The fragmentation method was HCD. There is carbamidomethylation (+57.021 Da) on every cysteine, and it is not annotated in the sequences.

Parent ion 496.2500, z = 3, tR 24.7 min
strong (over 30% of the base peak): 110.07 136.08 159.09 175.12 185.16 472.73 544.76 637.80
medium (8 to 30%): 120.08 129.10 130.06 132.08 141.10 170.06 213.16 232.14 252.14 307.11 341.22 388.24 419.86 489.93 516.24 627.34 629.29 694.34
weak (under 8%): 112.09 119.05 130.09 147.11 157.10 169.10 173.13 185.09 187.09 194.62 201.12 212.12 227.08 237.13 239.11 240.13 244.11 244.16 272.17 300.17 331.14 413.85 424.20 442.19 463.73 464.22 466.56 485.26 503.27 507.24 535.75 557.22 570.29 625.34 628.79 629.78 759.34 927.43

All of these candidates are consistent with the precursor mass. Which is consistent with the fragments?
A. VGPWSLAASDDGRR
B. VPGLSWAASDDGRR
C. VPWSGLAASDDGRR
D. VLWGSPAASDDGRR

D, peptide VLWGSPAASDDGRR. How many b and y ions does each candidate match? 8 for A, 7 for B, 7 for C and 12 for D.

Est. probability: 99%
Identified fragments:
m/z 112.09: immonium R-NH3
m/z 141.10: int. PA-CO
m/z 157.10: int. SP-CO
m/z 159.09: immonium W
m/z 169.10: int. PA
m/z 175.12: y1
m/z 185.09: int. SP
m/z 185.16: a2
m/z 194.62: y3^2
m/z 213.16: b2
m/z 240.13: int. PAA
m/z 244.11: int. WG
m/z 252.14: y4^2
m/z 272.17: int. LW-CO
m/z 300.17: int. LW
m/z 331.14: int. WGS
m/z 388.24: y3
m/z 424.20: y8^2
m/z 442.19: int. PAASD
m/z 463.73: y9-H2O^2
m/z 464.22: y9-NH3^2
m/z 472.73: y9^2
m/z 485.26: y4-H2O
m/z 503.27: y4
m/z 507.24: y10-H2O^2
m/z 516.24: y10^2
m/z 535.75: y11-H2O^2
m/z 544.76: y11^2
m/z 557.22: int. PAASDD
m/z 628.79: y12-H2O^2
m/z 629.29: y12-NH3^2
m/z 637.80: y12^2
m/z 694.34: y13^2
m/z 759.34: y7-NH3
m/z 927.43: y9-NH3